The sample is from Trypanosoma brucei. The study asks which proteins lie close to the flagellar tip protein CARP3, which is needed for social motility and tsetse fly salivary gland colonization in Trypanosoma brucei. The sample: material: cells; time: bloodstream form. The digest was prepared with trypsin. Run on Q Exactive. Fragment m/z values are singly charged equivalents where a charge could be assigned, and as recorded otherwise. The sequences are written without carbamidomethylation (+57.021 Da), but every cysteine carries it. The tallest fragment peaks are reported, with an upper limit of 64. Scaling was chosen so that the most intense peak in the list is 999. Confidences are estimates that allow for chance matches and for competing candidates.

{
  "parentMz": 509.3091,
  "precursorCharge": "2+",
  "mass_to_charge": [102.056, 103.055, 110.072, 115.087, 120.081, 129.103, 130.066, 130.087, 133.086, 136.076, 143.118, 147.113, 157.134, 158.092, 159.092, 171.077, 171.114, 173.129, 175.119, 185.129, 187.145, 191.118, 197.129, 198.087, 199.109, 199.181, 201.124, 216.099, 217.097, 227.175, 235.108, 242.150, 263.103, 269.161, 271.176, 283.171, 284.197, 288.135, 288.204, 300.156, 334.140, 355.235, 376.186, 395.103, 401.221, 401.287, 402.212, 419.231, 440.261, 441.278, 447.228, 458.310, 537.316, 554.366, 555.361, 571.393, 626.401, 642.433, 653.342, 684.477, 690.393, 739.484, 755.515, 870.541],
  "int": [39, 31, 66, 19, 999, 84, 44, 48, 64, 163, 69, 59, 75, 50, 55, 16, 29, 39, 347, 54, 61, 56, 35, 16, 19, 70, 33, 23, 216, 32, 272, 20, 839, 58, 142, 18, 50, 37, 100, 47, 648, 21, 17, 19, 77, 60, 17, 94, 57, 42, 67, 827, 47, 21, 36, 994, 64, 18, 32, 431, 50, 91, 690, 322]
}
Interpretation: FDALIGILR (very strong)
Chemical formula: C48H80N12O12
Mass error: +1.7 ppm
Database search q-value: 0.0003
Protein match: DNA-directed RNA polymerase subunit beta (Tb11.03.0450, Q387I8)
Protein's organism: Trypanosoma brucei
Order taken from the database: none
What each peak is:
* 120.081 = immonium F
* 143.118 = internal-IG-28
* 157.134 = internal-AL-28
* 158.092 = y1-17
* 171.114 = internal-IG
* 175.119 = y1
* 185.129 = internal-AL
* 199.181 = internal-LI-28
* 227.175 = internal-LI
* 235.108 = a2
* 263.103 = b2
* 271.176 = y2-17
* 284.197 = internal-LIG
* 288.204 = y2
* 300.156 = internal-DAL
* 334.140 = b3
* 355.235 = internal-ALIG
* 401.287 = y3
* 419.231 = a4
* 447.228 = b4
* 458.310 = y4
* 554.366 = y5-17
* 571.393 = y5
* 684.477 = y6
* 755.515 = y7
* 870.541 = y8